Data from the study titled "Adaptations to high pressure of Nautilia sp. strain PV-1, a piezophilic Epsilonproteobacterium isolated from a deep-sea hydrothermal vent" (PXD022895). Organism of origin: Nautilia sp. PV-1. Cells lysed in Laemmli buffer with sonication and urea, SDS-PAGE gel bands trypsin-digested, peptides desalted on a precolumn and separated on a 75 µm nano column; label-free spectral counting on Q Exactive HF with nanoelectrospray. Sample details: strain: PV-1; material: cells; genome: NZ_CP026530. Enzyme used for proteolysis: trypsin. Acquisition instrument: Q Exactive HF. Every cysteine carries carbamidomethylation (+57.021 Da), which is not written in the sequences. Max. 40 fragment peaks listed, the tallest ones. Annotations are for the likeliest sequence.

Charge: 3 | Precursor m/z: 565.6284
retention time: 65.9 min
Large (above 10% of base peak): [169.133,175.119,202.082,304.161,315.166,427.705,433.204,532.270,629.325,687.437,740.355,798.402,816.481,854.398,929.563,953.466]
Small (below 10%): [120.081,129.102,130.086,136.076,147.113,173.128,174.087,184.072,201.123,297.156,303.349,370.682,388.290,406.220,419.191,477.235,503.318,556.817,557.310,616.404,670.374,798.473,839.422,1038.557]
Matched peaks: 175.119 is y(1) +R | 304.161 is y(2) +E | 433.204 is y(3) +E | 532.270 is y(4) +V | 629.325 is y(5) +P | 315.166 is y(5)^2+ | 798.402 is y(13)^2+ | 740.355 is b(6) | 370.682 is b(6)^2+ | 839.422 is b(7) +V | 953.466 is b(8) +N | 477.235 is b(8)^2+ | 297.156 is b(5)-18^2+ | 169.133 is a(2)
Proposed sequence: VPEREEVNIPVEER, probability 99%
Calculated monoisotopic mass: 1693.8635 Da
Error: -0.1 ppm
Matched intensity: 59%
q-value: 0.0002
From protein: Small ribosomal subunit protein uS4 (rpsD, B9L6T8)
Order not fixed by the main ion series: P2-E6